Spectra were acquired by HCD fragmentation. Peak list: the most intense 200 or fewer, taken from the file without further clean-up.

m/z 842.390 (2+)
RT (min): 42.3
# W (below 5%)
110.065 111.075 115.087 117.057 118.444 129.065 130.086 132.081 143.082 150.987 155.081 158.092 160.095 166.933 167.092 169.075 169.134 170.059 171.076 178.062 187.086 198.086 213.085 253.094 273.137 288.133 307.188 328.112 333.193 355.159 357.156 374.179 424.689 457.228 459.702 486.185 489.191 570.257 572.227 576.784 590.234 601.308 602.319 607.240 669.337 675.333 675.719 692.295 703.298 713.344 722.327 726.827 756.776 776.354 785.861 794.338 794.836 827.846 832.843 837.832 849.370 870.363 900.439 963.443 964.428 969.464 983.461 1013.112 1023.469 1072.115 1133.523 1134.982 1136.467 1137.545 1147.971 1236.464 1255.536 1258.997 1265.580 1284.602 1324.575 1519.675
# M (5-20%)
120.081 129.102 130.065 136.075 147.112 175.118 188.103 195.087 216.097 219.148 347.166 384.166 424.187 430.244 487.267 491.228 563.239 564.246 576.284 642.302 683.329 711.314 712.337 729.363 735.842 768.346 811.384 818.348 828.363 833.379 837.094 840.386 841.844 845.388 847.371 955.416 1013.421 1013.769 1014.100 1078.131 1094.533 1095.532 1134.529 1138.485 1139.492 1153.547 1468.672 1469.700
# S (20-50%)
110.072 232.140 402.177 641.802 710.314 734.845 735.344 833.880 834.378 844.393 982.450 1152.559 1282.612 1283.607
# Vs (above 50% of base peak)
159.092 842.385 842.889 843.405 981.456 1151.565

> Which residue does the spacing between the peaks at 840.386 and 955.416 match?
Taking the difference yields 115.030, in agreement with aspartate (D), residue mass 115.027.

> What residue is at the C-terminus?
Lysine (K)

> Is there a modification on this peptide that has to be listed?
Nope.

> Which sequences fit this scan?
{"NTWMGLHDQNGPWK": 0.99}

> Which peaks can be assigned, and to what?
imm(H) = 110.072; imm(H) isotope = 111.075; y1-18 = 129.102; y1-17 = 130.086; y1 = 147.112; int GP = 155.081; imm(W) = 159.092; imm(W) isotope = 160.095; a2 = 188.103; b2-18 = 198.086; b2 = 216.097; int HD = 253.094; int TW = 288.133; y2 = 333.193; a3 = 374.179; b3-18 = 384.166; b3 = 402.177; y3 = 430.244; y4 = 487.267; y8^2+ = 491.228; b5-18 = 572.227; y10^2+ = 576.284; y10^2+ isotope = 576.784; b5 = 590.234; y5 = 601.308; y11^2+ = 641.802; y11^2+ isotope = 642.302; y6-17 = 712.337; y6-17 isotope = 713.344; y6 = 729.363; y12^2+ = 734.845; y12^2+ isotope = 735.344; y12^2+ 2nd isotope = 735.842; y13-18^2+ = 776.354; p-18^2+ = 833.379; p-17^2+ = 833.880; p-17^2+ isotope = 834.378; b7 = 840.386; p^2+ = 842.385; p^2+ isotope = 842.889; y7 = 844.393; b8 = 955.416; y8-18 = 963.443; y8-17 = 964.428; y8 = 981.456; y9 = 1094.533; y9 isotope = 1095.532; y10-17 = 1134.529; y10 = 1151.565; y10 isotope = 1152.559; y11-17 = 1265.580; y11 = 1282.612; y11 isotope = 1283.607; y11 2nd isotope = 1284.602; y12 = 1468.672; b13-18 = 1519.675

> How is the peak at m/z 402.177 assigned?
That's b3 at m/z 402.177, in other words the first 3 residues (NTW), charge 1+.

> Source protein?
Asialoglycoprotein receptor 1 (ASGR1, P07306), residues 209 to 222.

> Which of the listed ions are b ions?
b2, b3, b5, b7 and b8.